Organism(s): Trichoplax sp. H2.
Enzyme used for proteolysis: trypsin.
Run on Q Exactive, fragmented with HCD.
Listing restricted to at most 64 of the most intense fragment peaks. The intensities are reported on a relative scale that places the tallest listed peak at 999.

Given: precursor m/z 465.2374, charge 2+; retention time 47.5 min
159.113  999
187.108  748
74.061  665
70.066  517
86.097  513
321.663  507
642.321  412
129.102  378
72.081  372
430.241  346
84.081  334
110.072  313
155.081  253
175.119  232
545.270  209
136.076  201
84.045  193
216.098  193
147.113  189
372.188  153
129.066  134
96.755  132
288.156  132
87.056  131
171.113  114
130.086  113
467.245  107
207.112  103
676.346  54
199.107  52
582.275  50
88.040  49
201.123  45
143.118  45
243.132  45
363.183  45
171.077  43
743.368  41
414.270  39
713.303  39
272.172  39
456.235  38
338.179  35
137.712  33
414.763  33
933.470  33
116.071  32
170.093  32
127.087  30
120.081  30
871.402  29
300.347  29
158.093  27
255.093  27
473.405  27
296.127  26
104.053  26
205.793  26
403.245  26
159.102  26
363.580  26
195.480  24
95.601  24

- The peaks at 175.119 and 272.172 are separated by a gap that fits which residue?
  That is a gap of 97.053, so it matches proline (P) (residue mass 97.053).

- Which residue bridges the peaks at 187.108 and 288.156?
  Between the peaks lies a gap of 101.048, matching threonine (T), for which the residue mass is 101.048.

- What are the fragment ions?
    175.119 y1
  272.172 y2
  430.241 y4
  545.270 y5
  642.321 y6
  321.663 y6++
  743.368 y7
  372.188 y7++
  187.108 b2
  288.156 b3
  158.093 y1-NH3
  207.112 y4-NH3++
  363.183 y7-H2O++
  159.113 a2
  456.235 prec-H2O++
  171.113 int TP-CO
  199.107 int TP
  201.123 int VT
  70.066 P immonium
  72.081 V immonium
  74.061 T immonium
  88.040 D immonium

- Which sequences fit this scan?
  SVTPDASPR
Probability correct: 99%
Next best: none

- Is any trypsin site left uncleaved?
  There are none.

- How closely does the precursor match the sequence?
  The calculated value is m/z 465.2380, and the resulting error is -1.2 ppm.

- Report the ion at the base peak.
  It is a2 at m/z 159.113: the first 2 residues (SV), charge 1+, minus CO.

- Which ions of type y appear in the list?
  y1, y2, y4, y5, y6 and y7.